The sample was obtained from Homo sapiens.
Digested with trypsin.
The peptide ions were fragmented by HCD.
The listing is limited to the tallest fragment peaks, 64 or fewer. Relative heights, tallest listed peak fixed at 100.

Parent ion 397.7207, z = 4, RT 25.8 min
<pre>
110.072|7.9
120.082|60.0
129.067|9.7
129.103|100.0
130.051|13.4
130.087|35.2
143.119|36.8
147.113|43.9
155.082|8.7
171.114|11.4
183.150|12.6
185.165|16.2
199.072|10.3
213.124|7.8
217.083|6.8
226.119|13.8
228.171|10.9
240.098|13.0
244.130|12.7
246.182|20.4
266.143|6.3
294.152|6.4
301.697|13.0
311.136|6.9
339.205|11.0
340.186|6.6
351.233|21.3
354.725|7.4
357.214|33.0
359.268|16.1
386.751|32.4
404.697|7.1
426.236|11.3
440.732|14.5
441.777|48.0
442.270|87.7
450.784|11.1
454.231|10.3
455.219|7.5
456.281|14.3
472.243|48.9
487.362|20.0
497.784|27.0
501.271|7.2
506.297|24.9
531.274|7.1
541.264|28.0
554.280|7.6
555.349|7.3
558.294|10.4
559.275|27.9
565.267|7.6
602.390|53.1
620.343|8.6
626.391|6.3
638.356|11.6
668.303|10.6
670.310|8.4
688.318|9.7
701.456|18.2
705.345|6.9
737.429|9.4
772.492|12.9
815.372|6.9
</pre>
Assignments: 147.113 [y1] | 246.182 [y2] | 359.268 [y3] | 487.362 [y4] | 602.390 [y5] | 301.697 [y5++] | 701.456 [y6] | 351.233 [y6++] | 772.492 [y7] | 386.751 [y7++] | 450.784 [y8++] | 228.171 [b2] | 357.214 [b3] | 472.243 [b4] | 559.275 [b5] | 688.318 [b6] | 129.103 [y1-H2O] | 130.087 [y1-NH3] | 441.777 [y8-H2O++] | 442.270 [y8-NH3++] | 506.297 [y9-H2O++] | 339.205 [b3-H2O] | 340.186 [b3-NH3] | 455.219 [b4-NH3] | 541.264 [b5-H2O] | 670.310 [b6-H2O] | 143.119 [AV-CO internal] | 171.114 [AV internal] | 199.072 [SE-H2O internal] | 217.083 [SE internal] | 244.130 [DK internal] | 456.281 [VDKL internal]
Match: KVEDSEQAVDKLVK
How sure: firm
Formula: C68H118N18O25; Protein match: BRCA1-A complex subunit Abraxas 1 (ABRAXAS1, Q6UWZ7); Position in protein: 232-245; Taxon: Homo sapiens; Precursor neutral mass: 1586.854 Da; Order taken from the database: K1-V2